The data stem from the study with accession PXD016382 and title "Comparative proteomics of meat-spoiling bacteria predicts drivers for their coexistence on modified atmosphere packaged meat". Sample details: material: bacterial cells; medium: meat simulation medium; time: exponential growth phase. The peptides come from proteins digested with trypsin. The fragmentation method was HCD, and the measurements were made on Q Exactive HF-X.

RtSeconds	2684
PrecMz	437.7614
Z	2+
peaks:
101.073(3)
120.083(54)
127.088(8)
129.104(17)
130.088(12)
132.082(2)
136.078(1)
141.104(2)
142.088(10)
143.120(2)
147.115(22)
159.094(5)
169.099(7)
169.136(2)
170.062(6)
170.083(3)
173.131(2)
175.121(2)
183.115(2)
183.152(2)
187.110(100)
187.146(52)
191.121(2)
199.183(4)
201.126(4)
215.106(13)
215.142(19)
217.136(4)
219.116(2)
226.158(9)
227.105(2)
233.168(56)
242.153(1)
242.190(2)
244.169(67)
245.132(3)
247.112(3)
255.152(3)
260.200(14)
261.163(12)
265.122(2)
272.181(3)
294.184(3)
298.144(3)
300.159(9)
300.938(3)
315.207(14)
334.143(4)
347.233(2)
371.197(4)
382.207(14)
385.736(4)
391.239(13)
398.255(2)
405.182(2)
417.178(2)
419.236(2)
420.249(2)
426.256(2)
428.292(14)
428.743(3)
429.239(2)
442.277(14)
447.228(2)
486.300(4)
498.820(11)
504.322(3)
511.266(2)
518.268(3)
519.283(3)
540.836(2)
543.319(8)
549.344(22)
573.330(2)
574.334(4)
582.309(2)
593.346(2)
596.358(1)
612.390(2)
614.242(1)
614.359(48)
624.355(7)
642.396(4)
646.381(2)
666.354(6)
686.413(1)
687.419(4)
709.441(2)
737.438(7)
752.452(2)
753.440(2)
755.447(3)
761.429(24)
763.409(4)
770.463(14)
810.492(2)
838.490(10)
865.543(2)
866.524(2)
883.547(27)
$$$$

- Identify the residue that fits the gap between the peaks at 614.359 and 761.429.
  The residue mass of phenylalanine (F) is 147.068, which matches the gap of 147.070.

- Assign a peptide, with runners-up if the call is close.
  LFADIAPK 99%

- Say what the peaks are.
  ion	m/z
y(2)	244.169
a(2)	233.168
imm(F)	120.083
y(6)	614.359
y(7)	761.429
y(1)	147.115
y(1)-H2O	129.104
y(4)	428.292
y(3)	315.207
y(1)-NH3	130.088
b(2)	261.163
y(2)-H2O	226.158
internal ADI	300.159
y(5)	543.319
internal FAD	334.143
internal ADIA	371.197
a(4)	419.236
b(4)	447.228
Another precursor seems to contribute: DVTLLQRPELK, charge 3, m/z 437.93; its peaks: b(2) 215.106, y(2) 260.200, b(4) 429.239, y(4) 486.300, y(6) 770.463, y(7) 883.547